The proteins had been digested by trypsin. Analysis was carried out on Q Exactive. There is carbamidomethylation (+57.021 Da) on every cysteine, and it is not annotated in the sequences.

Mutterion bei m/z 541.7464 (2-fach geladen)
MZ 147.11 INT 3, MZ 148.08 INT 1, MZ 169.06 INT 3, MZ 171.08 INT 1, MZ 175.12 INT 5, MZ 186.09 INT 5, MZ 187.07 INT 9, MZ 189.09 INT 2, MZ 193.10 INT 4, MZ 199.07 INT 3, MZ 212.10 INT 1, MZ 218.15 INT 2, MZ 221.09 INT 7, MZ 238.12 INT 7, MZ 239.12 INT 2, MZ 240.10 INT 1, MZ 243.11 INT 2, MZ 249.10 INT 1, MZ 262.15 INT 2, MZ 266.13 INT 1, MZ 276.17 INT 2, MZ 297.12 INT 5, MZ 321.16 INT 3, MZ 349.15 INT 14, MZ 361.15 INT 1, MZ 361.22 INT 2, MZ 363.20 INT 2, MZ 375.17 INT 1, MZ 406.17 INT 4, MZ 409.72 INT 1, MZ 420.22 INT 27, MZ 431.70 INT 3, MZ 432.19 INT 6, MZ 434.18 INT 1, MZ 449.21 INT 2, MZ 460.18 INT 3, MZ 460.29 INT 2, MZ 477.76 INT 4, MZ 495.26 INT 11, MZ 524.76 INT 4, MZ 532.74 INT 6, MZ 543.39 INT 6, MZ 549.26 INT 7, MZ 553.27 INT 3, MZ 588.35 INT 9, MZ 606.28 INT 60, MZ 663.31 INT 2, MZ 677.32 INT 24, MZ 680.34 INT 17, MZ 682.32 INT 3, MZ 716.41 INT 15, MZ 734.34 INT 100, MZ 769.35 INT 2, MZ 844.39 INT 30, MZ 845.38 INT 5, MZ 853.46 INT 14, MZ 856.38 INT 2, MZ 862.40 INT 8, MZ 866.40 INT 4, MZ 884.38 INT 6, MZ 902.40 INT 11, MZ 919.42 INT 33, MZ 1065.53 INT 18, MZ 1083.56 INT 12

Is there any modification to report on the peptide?
None to report.

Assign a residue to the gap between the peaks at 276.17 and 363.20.
The two peaks differ by 87.03; this matches serine (S), residue mass 87.03.

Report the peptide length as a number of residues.
The peptide is 11 residues long.

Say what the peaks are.
y_1: 175.12
y_2: 276.17
y_3: 363.20
y_4: 420.22
y_5: 549.26
y_6: 606.28
y_7: 677.32
y_8: 734.34
y_9: 862.40
y_9 2+: 431.70
y_10: 919.42
b_2: 221.09
b_3: 349.15
b_4: 406.17
y_9-H2O: 844.39
y_9-NH3: 845.38
y_10-NH3: 902.40
b_5-NH3: 460.18
a_2: 193.10
a_3: 321.16
precursor-H2O 2+: 532.74
int. GE-H2O: 169.06
int. ST-H2O: 171.08
int. GQ: 186.09
int. GE: 187.07
int. ST: 189.09
int. GQG: 243.11

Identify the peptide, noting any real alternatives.
YGQGAGEGSTR (almost certain)

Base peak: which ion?
Identity of m/z 734.34: y_8 - the last 8 residues (GAGEGSTR), charge 1+.